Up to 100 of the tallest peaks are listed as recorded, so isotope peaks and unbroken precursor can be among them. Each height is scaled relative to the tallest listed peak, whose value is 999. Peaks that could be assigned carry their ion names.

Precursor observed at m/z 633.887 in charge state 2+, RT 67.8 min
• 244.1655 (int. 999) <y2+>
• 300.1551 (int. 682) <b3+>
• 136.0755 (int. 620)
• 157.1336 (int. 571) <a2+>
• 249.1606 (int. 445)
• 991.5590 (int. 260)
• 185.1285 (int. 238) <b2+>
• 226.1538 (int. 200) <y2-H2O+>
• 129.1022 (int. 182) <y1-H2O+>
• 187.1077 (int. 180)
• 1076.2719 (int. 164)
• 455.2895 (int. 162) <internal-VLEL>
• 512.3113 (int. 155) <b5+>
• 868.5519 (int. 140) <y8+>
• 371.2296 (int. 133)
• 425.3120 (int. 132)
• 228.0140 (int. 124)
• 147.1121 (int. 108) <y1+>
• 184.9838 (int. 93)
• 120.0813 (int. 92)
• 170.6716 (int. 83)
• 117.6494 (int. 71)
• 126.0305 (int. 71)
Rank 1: LADVLELVGIPK
Confidence: confident
Molecular formula: C59H103N13O17
Matched intensity: 58%
Backbone bonds with an ion: 6 of 11
Observed mass: 1265.759 Da
Residues whose order the peaks leave open: L1-A2, E6-I10

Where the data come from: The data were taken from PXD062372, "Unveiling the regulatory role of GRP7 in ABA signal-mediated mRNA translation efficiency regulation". The sample is from Arabidopsis thaliana. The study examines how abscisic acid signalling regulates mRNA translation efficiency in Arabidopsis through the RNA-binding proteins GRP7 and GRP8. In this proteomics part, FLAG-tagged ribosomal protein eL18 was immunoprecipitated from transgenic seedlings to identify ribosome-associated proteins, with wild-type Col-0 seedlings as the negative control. Sample conditions: material: seedlings, 3 days old; strain: Col-0; genotype: wild type (no FLAG tag); extract: anti-FLAG immunoprecipitate; method: in-gel digest, nanoLC-MS/MS Q Exactive. The peptides result from digestion with trypsin. Peptide fragmentation: HCD.